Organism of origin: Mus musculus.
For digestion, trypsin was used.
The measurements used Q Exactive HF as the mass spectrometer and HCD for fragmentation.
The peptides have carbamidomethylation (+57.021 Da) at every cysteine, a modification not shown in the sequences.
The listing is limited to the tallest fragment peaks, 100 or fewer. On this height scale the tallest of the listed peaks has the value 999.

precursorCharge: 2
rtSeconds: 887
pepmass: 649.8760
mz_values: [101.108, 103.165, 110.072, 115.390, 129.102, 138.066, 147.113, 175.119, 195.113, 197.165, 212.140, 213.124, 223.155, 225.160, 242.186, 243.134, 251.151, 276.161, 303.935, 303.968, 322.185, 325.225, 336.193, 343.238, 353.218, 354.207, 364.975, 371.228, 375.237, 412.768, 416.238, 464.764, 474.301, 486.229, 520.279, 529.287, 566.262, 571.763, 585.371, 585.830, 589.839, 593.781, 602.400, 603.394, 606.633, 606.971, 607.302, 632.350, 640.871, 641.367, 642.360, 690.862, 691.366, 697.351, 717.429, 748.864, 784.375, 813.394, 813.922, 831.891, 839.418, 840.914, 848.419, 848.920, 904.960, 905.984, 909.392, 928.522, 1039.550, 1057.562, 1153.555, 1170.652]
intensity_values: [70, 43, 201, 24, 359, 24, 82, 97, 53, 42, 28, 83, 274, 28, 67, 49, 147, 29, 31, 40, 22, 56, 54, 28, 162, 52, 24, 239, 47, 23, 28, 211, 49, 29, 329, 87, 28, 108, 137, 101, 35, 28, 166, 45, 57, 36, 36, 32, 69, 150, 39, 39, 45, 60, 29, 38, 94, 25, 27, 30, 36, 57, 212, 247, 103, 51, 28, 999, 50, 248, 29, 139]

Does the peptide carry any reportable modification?
None.

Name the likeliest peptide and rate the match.
KLEPNDKVVTR
Estimated confidence: 0.99

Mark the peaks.
- 175.12: y1
- 375.24: y3
- 474.30: y4
- 602.40: y5
- 717.43: y6
- 416.24: y7 2+
- 928.52: y8
- 464.76: y8 2+
- 1057.56: y9
- 529.29: y9 2+
- 1170.65: y10
- 585.83: y10 2+
- 242.19: b2
- 371.23: b3
- 697.35: b6
- 585.37: y5-NH3
- 1039.55: y9-H2O
- 520.28: y9-H2O 2+
- 225.16: b2-NH3
- 353.22: b3-H2O
- 354.21: b3-NH3
- 101.11: a1
- 343.24: a3
- 640.87: p-H2O 2+
- 641.37: p-NH3 2+
- 243.13: int(LE)

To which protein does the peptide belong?
Titin (Ttn, A2ASS6), residues 14023 to 14033.

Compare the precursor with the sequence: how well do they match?
Since the calculated m/z is 649.8750, the error works out to +1.6 ppm.